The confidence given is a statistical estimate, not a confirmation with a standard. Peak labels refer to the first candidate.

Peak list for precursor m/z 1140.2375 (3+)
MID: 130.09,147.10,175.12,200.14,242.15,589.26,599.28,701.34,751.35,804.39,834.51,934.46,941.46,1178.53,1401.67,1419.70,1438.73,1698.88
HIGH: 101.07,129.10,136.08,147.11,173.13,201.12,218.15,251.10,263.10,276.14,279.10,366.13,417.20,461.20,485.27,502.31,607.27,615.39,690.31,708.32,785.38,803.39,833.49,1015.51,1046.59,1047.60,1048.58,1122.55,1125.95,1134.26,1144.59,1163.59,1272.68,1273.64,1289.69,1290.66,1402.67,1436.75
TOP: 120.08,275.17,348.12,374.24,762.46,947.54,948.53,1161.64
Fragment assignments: 147.11 is y1 +K, 218.15 is y2 +A, 275.17 is y3 +G, 374.24 is y4 +V, 502.31 is y5 +Q, 615.39 is y6 +L, 762.46 is y7 +F, 833.49 is y8 +A, 947.54 is y9 +N, 1046.59 is y10 +V, 1161.64 is y11 +N(+0.98), 1289.69 is y12 +Q, 1436.75 is y13 +F, 1698.88 is y15 +DF, 279.10 is b2 +DY, 366.13 is b3 +S, 607.27 is b6 +LGA, 708.32 is b7 +T, 1178.53 is b11, 1419.70 is b13 +QI, 129.10 is y1-18, 130.09 is y1-17, 200.14 is y2-18, 201.12 is y2-17, 485.27 is y5-17, 1144.59 is y11-17, 1272.68 is y12-17, 941.46 is y17-17^2, 1290.66 is y23-18^2, 348.12 is b3-18, 461.20 is b4-18, 589.26 is b6-18, 690.31 is b7-18, 803.39 is b8-18, 1401.67 is b13-18, 1402.67 is b13-17, 251.10 is a2, 242.15 is int. QI, 263.10 is int. DF, 276.14 is int. FQ, 417.20 is int. TTVD, 101.07 is immonium Q, 120.08 is immonium F, 136.08 is immonium Y
Shortlist:
1. DYSLGATLNNEQITTVDFFQN(+0.98)VNAFLQVGAK (confidence 50%)
2. DYSLGATLNNEQITTVDFFQNVN(+0.98)AFLQVGAK (confidence 45%)
Same sequence; the site is what is uncertain.
Taxon: Saccharomyces cerevisiae
Neutral mass: 3417.691 Da

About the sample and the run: Source species: Saccharomyces cerevisiae. Conditions of this sample: material: mitochondria; genotype: wild type; method: Orbitrap Exploris 480, DDA positive mode. The protease used was trypsin. Acquired with HCD fragmentation.